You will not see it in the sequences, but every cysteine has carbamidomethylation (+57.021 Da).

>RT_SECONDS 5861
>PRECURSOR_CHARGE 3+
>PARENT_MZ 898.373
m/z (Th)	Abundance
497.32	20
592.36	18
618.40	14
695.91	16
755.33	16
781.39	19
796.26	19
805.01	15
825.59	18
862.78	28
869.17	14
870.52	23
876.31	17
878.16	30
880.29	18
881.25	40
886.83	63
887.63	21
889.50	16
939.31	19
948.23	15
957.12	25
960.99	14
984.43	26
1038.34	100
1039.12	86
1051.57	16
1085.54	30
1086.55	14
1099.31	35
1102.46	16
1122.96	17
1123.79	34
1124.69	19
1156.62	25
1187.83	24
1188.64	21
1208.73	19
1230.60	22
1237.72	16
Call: MQNEDYGTYQCFATNDYGTSLSK, probability 65% / MQNEDYGTYQCFATNDYGTSISK, probability 35%
Neutral mass: 2692.097 Da
Fragment ions for the first candidate:
* 592.36 = y6
* 755.33 = y7
* 870.52 = y8
* 984.43 = y9
* 1085.54 = y10
* 1156.62 = y11
* 878.16 = y15++
* 957.12 = y17++
* 1038.34 = y18++
* 618.40 = b5
* 781.39 = b6
* 939.31 = b8
* 1102.46 = b9
* 695.91 = b11++
* 805.01 = b13++
* 1051.57 = b17++
* 1208.73 = y21-H2O++
* 960.99 = b16-H2O++
* 1230.60 = b10 or b21++
* 1086.55 = y10 iso1

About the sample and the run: The analysed material came from Magallana gigas. Experimental condition: material: gill mitochondria; extract: phosphoprotein-enriched mitochondrial proteins. The proteins were cleaved with trypsin. Fragmentation = CID. Expect fragment mass errors of up to 0.5 m/z.